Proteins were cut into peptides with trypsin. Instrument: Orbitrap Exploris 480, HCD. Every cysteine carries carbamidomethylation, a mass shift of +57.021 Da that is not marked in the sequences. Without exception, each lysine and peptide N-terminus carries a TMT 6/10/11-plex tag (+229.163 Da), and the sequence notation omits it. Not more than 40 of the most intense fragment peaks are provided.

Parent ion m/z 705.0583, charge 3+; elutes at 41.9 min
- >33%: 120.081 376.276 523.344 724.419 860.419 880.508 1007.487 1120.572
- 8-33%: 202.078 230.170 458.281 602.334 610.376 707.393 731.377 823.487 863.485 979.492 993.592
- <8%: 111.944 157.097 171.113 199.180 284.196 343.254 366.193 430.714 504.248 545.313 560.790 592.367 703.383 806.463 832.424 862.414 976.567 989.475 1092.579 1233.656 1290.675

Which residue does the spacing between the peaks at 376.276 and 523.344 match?
Observed difference: 147.068. Matching residue: phenylalanine (F). Residue mass: 147.068.

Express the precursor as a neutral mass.
Evaluating 3 × (m/z − 1.00728) gives 2112.153 Da.

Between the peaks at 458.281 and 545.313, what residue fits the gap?
Peak-to-peak difference 87.032; matches serine (S), residue mass 87.032.

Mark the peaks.
| m/z | ion |
|---|---|
| 120.08 | imm. F |
| 157.10 | internal GV |
| 171.11 | internal IG |
| 230.17 | intact tag |
| 284.20 | internal IIG |
| 343.25 | b1 |
| 376.28 | y1 |
| 458.28 | b2 |
| 523.34 | y2 |
| 545.31 | b3 |
| 592.37 | y3-H2O |
| 602.33 | b4 |
| 610.38 | y3 |
| 703.38 | a5 |
| 707.39 | y4-NH3 |
| 724.42 | y4 |
| 731.38 | b5 |
| 806.46 | y5-NH3 |
| 823.49 | y5 |
| 832.42 | a6 |
| 860.42 | b6 |
| 863.49 | y6-NH3 |
| 880.51 | y6 |
| 976.57 | y7-NH3 |
| 979.49 | a7 |
| 989.48 | b7-H2O |
| 993.59 | y7 |
| 1007.49 | b7 |
| 1092.58 | a8 |
| 1120.57 | b8 |
| 1233.66 | b9 |
| 1290.68 | b10 |

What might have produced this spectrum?
IDSGEEFIIGVNSFK
P(correct): 99%
Other candidates: nothing close

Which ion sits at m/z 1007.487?
You are looking at b7 at m/z 1007.487, which corresponds to the first 7 residues (IDSGEEF), charge 1+.

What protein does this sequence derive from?
methylmalonyl-CoA mutase (EU348_13470, A0A411DP90, Chryseobacterium indologenes), residues 442 to 456 (shared; other genes: 1).

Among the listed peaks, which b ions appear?
b1, b2, b3, b4, b5, b6, b7, b8, b9 and b10.

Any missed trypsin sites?
No missed sites.